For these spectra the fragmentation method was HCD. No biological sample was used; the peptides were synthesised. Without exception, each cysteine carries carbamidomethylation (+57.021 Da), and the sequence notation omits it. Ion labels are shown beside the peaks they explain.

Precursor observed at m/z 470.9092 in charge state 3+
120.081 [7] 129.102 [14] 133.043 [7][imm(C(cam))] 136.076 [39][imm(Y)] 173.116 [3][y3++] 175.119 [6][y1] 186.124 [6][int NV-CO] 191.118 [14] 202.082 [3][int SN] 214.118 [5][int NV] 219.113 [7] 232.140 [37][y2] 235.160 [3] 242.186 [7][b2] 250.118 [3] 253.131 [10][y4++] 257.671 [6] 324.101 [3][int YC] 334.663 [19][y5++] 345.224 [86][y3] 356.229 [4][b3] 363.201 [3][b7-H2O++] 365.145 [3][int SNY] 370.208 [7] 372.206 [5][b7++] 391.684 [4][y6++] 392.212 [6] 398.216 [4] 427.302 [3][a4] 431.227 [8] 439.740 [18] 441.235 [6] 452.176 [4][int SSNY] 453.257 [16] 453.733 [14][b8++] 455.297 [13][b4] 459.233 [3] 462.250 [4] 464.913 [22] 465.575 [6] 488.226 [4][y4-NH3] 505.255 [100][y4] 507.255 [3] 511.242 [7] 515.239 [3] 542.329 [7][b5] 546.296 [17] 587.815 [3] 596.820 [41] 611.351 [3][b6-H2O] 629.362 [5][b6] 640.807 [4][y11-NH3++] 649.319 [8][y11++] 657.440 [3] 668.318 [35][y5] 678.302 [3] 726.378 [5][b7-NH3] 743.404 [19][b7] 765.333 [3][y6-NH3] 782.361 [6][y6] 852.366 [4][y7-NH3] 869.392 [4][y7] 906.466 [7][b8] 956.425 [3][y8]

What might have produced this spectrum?
LKNVSSNYCLGR
Assignment confidence: 0.99

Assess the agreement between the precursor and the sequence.
From the calculated m/z, 470.9101, an error of -2.0 ppm follows.

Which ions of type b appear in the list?
b2, b3, b4, b5, b6, b7 and b8.